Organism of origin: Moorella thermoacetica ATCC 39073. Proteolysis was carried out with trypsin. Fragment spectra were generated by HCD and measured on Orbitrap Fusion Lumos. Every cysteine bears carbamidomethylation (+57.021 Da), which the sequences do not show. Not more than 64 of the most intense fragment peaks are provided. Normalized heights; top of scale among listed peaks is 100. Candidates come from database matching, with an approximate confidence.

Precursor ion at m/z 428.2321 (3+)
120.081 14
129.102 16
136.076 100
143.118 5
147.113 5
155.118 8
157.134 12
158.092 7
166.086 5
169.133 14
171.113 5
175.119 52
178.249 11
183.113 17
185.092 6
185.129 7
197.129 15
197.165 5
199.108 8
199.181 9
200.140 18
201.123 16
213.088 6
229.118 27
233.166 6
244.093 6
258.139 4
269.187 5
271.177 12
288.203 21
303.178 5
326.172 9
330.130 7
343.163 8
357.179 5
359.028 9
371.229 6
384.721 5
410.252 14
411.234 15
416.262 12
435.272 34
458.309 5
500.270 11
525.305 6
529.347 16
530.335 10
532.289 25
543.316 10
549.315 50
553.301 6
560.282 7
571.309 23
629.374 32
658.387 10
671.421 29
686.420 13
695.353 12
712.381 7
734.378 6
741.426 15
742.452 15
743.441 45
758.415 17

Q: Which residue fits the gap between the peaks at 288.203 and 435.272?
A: gap=147.069; residue=phenylalanine (F); residue mass=147.068

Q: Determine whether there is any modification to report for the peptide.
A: Nope.

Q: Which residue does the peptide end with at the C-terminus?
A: Arginine, symbol R.

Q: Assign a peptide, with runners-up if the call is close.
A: KIEEAYNFIR, 99%

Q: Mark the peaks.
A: 175.12 -> y1, 288.20 -> y2, 435.27 -> y3, 549.32 -> y4, 712.38 -> y5, 371.23 -> b3, 500.27 -> b4, 571.31 -> b5, 734.38 -> b6, 158.09 -> y1-NH3, 271.18 -> y2-NH3, 532.29 -> y4-NH3, 695.35 -> y5-NH3, 553.30 -> b5-H2O, 543.32 -> a5, 330.13 -> int(EEA), 120.08 -> imm(F), 136.08 -> imm(Y)

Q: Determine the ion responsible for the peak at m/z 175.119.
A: The ion y1 accounts for m/z 175.119: the last residue (R), charge 1+.

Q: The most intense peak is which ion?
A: It is imm(Y) at m/z 136.076: the immonium ion of tyrosine.

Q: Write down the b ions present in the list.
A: b3, b4, b5 and b6.

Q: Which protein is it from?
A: Small ribosomal subunit protein uS2 (rpsB, Q2RJP3), residues 49 to 58; number of other genes with the same peptide: 1.